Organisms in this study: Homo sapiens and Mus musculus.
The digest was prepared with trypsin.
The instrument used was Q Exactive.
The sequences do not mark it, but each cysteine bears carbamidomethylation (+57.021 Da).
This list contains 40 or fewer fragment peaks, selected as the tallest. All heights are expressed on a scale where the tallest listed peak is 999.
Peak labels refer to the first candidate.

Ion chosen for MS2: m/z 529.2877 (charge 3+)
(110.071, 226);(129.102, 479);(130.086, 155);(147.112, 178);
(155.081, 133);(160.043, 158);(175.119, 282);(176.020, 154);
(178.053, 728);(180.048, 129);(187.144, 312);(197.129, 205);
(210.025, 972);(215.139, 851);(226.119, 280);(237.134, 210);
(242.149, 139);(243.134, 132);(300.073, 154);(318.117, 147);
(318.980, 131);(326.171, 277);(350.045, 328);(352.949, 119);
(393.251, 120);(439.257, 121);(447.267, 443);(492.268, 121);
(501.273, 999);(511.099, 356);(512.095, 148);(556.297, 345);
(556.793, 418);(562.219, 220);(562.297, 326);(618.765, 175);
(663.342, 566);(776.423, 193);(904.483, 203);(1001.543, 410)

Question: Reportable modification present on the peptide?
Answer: Yes, deamidation on N11.

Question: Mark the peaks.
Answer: 175.12 -> y1 +R | 447.27 -> y4 +SGK | 562.30 -> y5 +N(deam) | 663.34 -> y6 +T | 776.42 -> y7 +L | 904.48 -> y9 +GA | 1001.54 -> y10 +P | 501.27 -> y10^2 | 243.13 -> b2 +EL | 492.27 -> y10-H2O^2 | 556.30 -> y11-H2O^2 | 556.79 -> y11-NH3^2 | 326.17 -> b3-H2O | 439.26 -> b4-H2O | 215.14 -> a2 | 155.08 -> int. PG | 226.12 -> int. QP | 242.15 -> int. LQ

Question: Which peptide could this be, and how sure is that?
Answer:
1. ELTLQPGALTN(deam)SGKR: firm

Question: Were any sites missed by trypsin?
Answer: Yes; the enzyme missed 1, after K14.

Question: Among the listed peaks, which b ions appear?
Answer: b2.

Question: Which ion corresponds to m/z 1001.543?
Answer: m/z 1001.543 = y10; the last 10 residues (PGALTNSGKR), charge 1+.

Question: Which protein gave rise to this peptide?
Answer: Sperm-associated antigen 5 (SPAG5, Q96R06, Homo sapiens), residues 28 to 42.